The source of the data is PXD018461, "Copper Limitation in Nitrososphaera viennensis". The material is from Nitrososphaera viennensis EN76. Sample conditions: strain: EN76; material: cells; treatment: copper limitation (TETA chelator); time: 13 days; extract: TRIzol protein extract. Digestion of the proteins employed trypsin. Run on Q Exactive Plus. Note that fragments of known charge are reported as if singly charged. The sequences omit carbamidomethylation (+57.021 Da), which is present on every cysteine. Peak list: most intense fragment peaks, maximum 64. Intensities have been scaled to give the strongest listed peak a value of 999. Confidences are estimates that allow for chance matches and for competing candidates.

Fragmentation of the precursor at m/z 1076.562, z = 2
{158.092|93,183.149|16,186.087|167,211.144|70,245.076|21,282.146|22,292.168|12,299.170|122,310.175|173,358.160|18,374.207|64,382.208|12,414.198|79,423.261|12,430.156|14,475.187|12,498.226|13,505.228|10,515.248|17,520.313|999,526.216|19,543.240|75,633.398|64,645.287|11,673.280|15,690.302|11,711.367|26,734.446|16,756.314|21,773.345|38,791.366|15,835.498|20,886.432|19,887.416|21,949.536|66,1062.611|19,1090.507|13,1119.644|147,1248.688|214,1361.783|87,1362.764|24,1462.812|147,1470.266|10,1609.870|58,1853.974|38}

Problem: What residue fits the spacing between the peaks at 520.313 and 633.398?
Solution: Peak-to-peak difference 113.085; matches leucine or isoleucine (L/I), residue mass 113.084.

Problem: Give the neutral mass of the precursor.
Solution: 2151.109 Da, from (m/z − 1.00728) × 2.

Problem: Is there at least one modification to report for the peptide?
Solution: None.

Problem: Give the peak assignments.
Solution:
520.313,y4
1248.688,y11
310.175,y2
186.087,b2
1462.812,y13
1119.644,y10
299.170,b3
158.092,a2
1361.783,y12
414.198,b4
543.240,b5
211.144,IP internal
949.536,y8
374.207,PLY internal
633.398,y5
1609.870,y14
1853.974,y16
773.345,b7-H2O
282.146,b3-NH3
887.416,b8-NH3
245.076,DE internal
835.498,y7
886.432,b8-H2O
1062.611,y9
526.216,b5-NH3
358.160,LDE internal
515.248,a5
734.446,y6
183.149,IP-CO internal
791.366,b7
673.280,b6-NH3
1090.507,b10
292.168,y2-H2O
423.261,y3
690.302,b6
505.228,LDEF internal

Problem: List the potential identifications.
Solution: NALDEFTIEGINTTIPLYK
Assignment confidence: 99%

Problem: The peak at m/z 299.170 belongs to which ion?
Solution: Peak at m/z 299.170, assigned b3: the first 3 residues (NAL), charge 1+.

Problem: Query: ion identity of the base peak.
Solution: m/z 520.313 is assigned as y4, that is, the last 4 residues (PLYK), charge 1+.

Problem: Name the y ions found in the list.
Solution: y2, y3, y4, y5, y6, y7, y8, y9, y10, y11, y12, y13, y14 and y16.

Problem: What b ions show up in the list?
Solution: b2, b3, b4, b5, b6, b7 and b10.